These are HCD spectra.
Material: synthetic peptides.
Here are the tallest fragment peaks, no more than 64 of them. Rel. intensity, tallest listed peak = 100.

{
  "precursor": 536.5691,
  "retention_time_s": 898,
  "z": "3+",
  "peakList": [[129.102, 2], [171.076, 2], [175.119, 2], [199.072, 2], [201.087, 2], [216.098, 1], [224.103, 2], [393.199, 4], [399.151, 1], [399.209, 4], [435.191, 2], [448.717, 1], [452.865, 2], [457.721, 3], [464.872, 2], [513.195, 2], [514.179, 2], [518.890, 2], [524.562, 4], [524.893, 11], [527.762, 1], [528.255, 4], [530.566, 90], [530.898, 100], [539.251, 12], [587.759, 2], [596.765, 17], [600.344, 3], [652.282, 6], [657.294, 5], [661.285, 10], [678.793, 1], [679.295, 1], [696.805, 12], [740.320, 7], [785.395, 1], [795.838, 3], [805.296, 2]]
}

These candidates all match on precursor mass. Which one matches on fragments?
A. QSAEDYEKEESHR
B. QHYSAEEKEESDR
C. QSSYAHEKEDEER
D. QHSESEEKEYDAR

Which one? A, QSAEDYEKEESHR. Ion types: b and y; matched: 13 for A, 2 for B, 4 for C and 2 for D.

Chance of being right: 0.99
Fragment annotation:
175.119  y(1)
199.072  b(2)-NH3
201.087  int. AE
216.098  b(2)
393.199  y(6)++
399.151  b(4)-NH3
399.209  y(3)
448.717  y(7)-H2O++
457.721  y(7)++
464.872  y(11)+++
513.195  b(5)-H2O
514.179  b(5)-NH3
528.255  y(4)
530.566  precursor-H2O+++
530.898  precursor-NH3+++
539.251  y(8)++
587.759  y(9)-H2O++
596.765  y(9)++
652.282  y(10)-H2O++
657.294  y(5)
661.285  y(10)++
696.805  y(11)++
740.320  y(12)++
785.395  y(6)
805.296  b(7)-H2O